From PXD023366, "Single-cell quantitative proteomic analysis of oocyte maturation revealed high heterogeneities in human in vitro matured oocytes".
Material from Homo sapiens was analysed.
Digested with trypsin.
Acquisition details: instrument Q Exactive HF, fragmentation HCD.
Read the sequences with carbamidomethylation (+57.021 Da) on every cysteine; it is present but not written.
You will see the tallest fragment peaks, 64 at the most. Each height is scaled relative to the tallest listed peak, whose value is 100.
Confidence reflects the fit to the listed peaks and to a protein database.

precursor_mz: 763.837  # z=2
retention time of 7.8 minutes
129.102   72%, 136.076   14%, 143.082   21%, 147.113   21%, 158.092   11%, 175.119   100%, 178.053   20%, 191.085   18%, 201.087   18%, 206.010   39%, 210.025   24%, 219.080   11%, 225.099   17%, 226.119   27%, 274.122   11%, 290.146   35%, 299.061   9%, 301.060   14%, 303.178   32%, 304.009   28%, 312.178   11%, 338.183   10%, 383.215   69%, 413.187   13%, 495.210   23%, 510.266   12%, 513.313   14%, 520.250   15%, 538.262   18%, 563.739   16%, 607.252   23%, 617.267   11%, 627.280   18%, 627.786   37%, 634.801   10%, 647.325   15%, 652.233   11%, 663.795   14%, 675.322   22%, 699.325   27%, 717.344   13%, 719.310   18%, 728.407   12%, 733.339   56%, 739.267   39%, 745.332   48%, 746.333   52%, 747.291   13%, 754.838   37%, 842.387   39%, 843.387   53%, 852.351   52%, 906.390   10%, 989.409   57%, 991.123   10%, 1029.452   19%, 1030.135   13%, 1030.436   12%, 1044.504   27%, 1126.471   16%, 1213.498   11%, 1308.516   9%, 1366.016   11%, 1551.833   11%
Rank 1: AEISHHISSCDDR
Estimated confidence: 0.99
Mods: only the fixed ones | Theoretical neutral mass: 1525.6580 Da | Species: Homo sapiens | Measured neutral mass: 1525.659 Da | Residues the ladder does not order: A1-E2, S9-D11
Fragment ions: 175.12 [y1], 290.15 [y2], 652.23 [y5], 739.27 [y6], 852.35 [y7], 989.41 [y8], 495.21 [y8++], 1126.47 [y9], 563.74 [y9++], 1213.50 [y10], 607.25 [y10++], 663.80 [y11++], 201.09 [b2], 538.26 [b5], 675.32 [b6], 158.09 [y1-NH3], 719.31 [y12-H2O++], 520.25 [b5-H2O], 510.27 [a5], 647.33 [a6], 754.84 [precursor-H2O++], 338.18 [internal ISH]